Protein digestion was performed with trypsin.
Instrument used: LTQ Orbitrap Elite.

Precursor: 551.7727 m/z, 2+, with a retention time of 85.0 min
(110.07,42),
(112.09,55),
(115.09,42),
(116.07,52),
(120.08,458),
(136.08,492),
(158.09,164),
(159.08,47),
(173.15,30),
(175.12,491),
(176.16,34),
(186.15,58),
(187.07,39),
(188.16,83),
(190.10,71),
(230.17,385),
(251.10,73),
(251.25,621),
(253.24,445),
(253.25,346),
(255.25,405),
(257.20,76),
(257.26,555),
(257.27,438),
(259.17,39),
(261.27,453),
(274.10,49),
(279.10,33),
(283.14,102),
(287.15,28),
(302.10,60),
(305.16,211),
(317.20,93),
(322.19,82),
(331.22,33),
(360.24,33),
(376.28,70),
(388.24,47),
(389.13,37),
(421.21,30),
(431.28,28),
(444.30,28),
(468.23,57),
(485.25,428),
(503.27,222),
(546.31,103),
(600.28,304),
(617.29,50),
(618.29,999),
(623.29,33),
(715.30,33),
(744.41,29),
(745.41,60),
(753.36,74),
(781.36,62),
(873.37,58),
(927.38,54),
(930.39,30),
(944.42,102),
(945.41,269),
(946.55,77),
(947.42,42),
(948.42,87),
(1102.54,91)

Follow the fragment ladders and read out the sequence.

The precursor's neutral mass is 1101.531 Da, given m/z 551.7727 and charge 2+.

With water plus a proton (19.018) as the starting point, the y ladder from the C-terminus reads:
y1 175.12: +156.10 = R
y2 322.19: +147.07 = F
y3 485.25: +163.06 = Y
y4 600.28: +115.03 = D
y5 715.30: +115.02 = D
Beyond the last y ion, up to the whole peptide (MH+): 387.24 = a gap that may be A + S, or G + T, after taking off the terminal +229.16 (this step gives no order)

The b series goes from the N-terminus, and its starting value is a proton (1.007):
b1 317.20: +316.19 = S with the terminal +229.16
b2 388.24: +71.04 = A
b3 503.27: +115.03 = D
b4 618.29: +115.02 = D
b5 781.36: +163.07 = Y
The gap from the last b ion to the whole peptide (MH+, less water) is 303.17, which corresponds to a gap that may be F + R (this step gives no order)

So the match is (tmt)-SADDYFR, and its mass works out to 1101.529 Da.

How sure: near certain
Fragment matches:
* 112.09 = imm. R-NH3
* 120.08 = imm. F
* 136.08 = imm. Y
* 158.09 = y1-NH3
* 159.08 = AD-CO internal
* 175.12 = y1
* 187.07 = AD internal
* 230.17 = tag ion
* 251.10 = DY-CO internal
* 279.10 = DY internal
* 302.10 = ADD internal
* 305.16 = y2-NH3
* 317.20 = b1
* 322.19 = y2
* 360.24 = a2
* 388.24 = b2
* 468.23 = y3-NH3
* 485.25 = y3
* 503.27 = b3
* 600.28 = y4
* 618.29 = b4
* 715.30 = y5
* 753.36 = a5
* 781.36 = b5
* 1102.54 = p